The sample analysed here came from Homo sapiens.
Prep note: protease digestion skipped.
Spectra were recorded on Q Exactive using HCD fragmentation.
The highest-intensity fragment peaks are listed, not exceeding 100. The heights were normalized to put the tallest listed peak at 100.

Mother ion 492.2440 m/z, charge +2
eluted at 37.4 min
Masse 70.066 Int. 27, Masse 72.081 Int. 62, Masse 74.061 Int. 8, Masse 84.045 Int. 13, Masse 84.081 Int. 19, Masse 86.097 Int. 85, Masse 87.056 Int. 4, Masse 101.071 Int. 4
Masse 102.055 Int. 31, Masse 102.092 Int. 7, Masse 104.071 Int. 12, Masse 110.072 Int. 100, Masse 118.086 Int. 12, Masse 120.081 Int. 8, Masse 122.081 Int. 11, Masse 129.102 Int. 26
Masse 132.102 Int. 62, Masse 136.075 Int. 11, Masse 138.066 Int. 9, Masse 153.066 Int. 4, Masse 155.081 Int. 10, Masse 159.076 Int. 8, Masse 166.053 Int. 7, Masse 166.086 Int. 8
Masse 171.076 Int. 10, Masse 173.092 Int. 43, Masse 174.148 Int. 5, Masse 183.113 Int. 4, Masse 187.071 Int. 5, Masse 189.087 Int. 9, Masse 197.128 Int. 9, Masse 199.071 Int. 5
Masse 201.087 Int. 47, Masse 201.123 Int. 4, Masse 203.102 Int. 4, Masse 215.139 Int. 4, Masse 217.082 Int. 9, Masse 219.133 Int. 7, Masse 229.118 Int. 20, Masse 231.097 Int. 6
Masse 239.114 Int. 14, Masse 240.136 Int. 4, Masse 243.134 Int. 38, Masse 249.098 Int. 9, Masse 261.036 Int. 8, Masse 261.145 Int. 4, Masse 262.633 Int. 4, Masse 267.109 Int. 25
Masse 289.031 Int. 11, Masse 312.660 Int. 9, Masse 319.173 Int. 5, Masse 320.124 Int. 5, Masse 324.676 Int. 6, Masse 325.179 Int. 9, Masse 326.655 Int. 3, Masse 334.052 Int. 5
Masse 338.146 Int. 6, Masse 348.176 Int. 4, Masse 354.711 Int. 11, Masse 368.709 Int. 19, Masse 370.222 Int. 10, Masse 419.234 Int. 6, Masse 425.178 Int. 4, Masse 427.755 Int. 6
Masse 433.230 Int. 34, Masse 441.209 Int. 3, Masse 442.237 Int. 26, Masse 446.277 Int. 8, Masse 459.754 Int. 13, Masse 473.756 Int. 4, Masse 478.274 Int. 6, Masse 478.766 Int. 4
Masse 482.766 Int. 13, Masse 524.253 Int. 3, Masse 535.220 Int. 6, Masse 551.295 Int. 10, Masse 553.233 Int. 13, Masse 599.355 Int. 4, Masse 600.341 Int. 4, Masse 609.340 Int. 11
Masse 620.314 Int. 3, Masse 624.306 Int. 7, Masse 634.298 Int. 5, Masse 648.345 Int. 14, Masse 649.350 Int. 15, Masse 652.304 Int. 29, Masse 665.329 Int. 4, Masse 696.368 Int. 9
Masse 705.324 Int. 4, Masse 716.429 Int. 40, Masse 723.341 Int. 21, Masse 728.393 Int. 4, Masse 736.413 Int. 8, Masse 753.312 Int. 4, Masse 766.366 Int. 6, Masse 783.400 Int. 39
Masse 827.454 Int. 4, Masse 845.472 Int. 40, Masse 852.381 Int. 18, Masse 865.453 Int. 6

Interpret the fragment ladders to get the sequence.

With a charge of 2+, the precursor at m/z 492.2440 amounts to 982.473 Da as a neutral molecule.

y ions, from the C-terminus, starting at water plus a proton (19.018):
y1 132.102: +113.084 = L/I
y2 261.145: +129.043 = E
y? 783.400: +522.255 = unidentified residues
Beyond the last y ion, up to the whole peptide (MH+): 200.08 = tentatively A + E, or C + P, order unknown

Starting from a proton (1.007), the b series reads from the N-terminus:
b2 201.087: +200.080 = tentatively A + E, or C + P, order unknown
b3 338.146: +137.059 = H
b4 425.178: +87.032 = S
b5 553.233: +128.055 = Q
b6 652.304: +99.071 = V
b7 723.341: +71.037 = A
b8 852.381: +129.040 = E
Interval from the last b ion to the full peptide (MH+ less H2O): 113.09 = L/I

Partial sequence: {200.080}HSQVAEL. L is written for L/I.

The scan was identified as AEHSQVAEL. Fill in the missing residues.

200.080 Da is AE, whose residues add up to 200.080.
Peptide mass: 982.472 Da (calculated).

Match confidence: very strong, 99%
Fragment annotation: 72.081 = immonium V; 84.045 = immonium E-H2O; 86.097 = immonium L/I; 101.071 = immonium Q; 102.055 = immonium E; 110.072 = immonium H; 132.102 = y1; 173.092 = a2; 201.087 = b2; 243.134 = y2-H2O; 261.145 = y2; 326.655 = b6²⁺; 338.146 = b3; 425.178 = b4; 535.220 = b5-H2O; 553.233 = b5; 624.306 = a6; 634.298 = b6-H2O; 652.304 = b6; 723.341 = b7; 766.366 = y7-NH3; 783.400 = y7; 852.381 = b8
Probably co-isolated: HETRLVEV, 2+, precursor 491.77. Ions: 118.086 = y1; 267.109 = b2; 716.429 = y6; 736.413 = b6; 845.472 = y7; 865.453 = b7